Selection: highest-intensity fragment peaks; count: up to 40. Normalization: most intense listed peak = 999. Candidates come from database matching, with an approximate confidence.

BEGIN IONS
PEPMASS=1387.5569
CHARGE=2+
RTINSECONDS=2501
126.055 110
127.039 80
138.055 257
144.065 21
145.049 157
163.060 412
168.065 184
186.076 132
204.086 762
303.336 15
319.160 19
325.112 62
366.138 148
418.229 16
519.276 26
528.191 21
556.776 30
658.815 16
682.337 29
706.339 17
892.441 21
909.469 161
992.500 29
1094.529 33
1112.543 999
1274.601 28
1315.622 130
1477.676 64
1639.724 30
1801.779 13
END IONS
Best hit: LN[Glycan:HexNAc2Hex9]YTVDGK, 90%
Chemical formula: C110H180N12O69; Calculated monoisotopic mass: 2773.0945 Da; Explained intensity: 76%; Measured neutral mass: 2773.099 Da
Identified fragments:
y3 319.160
y4 418.229
y5 519.276
y6 682.337
b6 706.339
HexNAc fragment 138.055
HexNAc fragment 144.065
HexNAc-2H2O 168.065
HexNAc-H2O 186.076
HexNAc 204.086
HexHexNAc 366.138
Hex2HexNAc 528.191
Y1 2+ 556.776
Y0 909.469
Y1 1112.543
Y2 1315.622
Y3 1477.676
Y4 1639.724
Y5 1801.779

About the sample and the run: The sample was prepared from Stylophora pistillata. The study maps spatial protein–protein interactions among the organic matrix proteins embedded in the skeleton of the stony coral Stylophora pistillata. Cleaned, powdered skeleton was chemically cross-linked with BS3, then decalcified in EDTA, giving EDTA-soluble and EDTA-insoluble protein fractions. Cross-linked peptides were identified by tandem mass spectrometry to build interaction networks. The sample: material: skeleton (cleaned skeletal powder); treatment: BS3 cross-linking; extract: EDTA-soluble skeletal organic matrix. Proteolysis was carried out with trypsin. The measurements were made on Q Exactive HF.